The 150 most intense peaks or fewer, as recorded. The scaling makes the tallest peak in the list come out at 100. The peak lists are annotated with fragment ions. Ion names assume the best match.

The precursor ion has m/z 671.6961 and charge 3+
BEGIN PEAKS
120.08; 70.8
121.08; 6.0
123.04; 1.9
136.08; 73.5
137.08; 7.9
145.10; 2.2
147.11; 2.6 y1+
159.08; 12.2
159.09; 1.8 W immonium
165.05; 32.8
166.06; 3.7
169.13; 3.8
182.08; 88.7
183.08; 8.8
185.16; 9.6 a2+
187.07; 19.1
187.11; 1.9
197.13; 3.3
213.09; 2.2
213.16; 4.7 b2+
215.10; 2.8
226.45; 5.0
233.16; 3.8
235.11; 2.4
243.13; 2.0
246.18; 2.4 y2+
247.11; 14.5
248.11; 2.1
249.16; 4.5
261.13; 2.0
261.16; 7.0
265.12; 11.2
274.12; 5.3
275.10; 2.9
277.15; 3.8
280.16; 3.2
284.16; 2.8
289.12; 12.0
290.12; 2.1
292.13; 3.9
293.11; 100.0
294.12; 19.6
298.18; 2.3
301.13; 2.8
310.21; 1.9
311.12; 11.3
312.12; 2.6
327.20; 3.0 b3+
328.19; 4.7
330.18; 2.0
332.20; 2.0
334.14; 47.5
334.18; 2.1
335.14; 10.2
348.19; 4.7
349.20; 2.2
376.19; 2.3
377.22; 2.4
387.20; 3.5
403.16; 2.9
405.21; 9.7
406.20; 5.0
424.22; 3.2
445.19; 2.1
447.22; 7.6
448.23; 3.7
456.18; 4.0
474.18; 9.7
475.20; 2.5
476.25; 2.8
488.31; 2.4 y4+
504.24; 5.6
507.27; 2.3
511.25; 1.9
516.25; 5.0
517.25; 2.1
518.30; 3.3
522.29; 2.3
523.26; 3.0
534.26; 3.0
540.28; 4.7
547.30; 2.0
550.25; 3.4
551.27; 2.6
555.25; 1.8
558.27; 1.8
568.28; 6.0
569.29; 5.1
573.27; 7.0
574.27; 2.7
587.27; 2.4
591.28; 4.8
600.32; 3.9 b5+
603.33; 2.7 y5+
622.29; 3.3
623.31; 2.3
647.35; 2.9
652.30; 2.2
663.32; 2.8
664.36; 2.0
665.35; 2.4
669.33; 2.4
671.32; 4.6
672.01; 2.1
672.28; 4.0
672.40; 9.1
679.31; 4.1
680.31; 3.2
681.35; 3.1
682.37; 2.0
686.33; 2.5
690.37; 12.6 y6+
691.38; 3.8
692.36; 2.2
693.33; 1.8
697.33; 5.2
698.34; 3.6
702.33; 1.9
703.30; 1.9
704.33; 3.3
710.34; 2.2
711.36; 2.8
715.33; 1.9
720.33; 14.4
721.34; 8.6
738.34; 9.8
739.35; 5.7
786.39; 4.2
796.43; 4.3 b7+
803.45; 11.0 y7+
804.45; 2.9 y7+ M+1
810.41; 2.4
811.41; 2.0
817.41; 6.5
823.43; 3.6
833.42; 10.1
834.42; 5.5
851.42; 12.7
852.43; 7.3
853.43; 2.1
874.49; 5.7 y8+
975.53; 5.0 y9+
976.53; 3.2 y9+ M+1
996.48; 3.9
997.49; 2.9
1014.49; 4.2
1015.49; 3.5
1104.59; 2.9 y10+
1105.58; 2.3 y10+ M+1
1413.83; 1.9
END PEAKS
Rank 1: LVNWSPVLETAISDLEVK
Estimated probability: 90%
Formula: C92H149N21O29 | Calculated monoisotopic mass: 2012.0830 Da | Error: -8.2 ppm | Bonds covered: 13 of 17 | Observed mass: 2012.066 Da

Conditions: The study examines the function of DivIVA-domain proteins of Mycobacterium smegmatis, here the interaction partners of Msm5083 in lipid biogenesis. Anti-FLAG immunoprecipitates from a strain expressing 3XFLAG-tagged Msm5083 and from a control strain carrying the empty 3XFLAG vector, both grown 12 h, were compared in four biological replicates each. Conditions of this sample: organism: Mycobacterium smegmatis; material: cell lysate immunoprecipitate; treatment: anti-FLAG pull-down; time: 12 h growth. The digestion used trypsin. Fragment spectra were generated by HCD and measured on orbitrap.